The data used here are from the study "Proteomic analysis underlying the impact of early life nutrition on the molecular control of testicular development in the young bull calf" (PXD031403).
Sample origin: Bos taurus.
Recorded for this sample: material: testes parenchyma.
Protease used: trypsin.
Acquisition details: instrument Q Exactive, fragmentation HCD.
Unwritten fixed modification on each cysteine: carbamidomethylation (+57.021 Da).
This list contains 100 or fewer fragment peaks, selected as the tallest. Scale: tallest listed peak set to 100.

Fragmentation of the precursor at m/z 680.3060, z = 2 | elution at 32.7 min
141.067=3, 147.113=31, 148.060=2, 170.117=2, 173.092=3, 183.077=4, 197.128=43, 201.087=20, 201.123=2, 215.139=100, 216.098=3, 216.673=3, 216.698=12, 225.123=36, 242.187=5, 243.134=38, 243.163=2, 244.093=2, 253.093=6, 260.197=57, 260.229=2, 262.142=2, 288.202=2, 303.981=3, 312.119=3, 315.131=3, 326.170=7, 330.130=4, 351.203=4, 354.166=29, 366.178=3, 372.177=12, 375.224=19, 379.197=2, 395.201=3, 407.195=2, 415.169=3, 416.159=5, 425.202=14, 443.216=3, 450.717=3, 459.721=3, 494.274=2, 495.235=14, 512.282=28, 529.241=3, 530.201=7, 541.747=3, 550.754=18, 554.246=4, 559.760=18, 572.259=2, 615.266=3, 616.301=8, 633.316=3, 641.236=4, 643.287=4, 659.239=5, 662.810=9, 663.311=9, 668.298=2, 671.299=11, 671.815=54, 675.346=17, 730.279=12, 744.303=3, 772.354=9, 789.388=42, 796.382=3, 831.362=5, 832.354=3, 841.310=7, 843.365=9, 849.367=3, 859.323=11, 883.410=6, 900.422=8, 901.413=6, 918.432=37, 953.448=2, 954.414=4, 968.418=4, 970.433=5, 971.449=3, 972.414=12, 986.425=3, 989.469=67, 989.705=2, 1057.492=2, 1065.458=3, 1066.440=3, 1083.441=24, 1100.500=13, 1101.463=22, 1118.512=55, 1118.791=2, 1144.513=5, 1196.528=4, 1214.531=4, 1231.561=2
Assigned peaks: 216.10 is b_2 | 288.20 is y_2 | 529.24 is y_9^2 | 616.30 is y_5-17 | 633.32 is y_5 | 671.30 is prec-18^2 | 796.38 is y_6 | 883.41 is y_7 | 970.43 is y_8 | 1057.49 is y_9 | 1144.51 is y_10 | 1214.53 is y_11-17 | 1231.56 is y_11
Call: QSSSSSYTN[Deamidated]ELR
Est. probability: 50%
Neutral mass: 1358.597 Da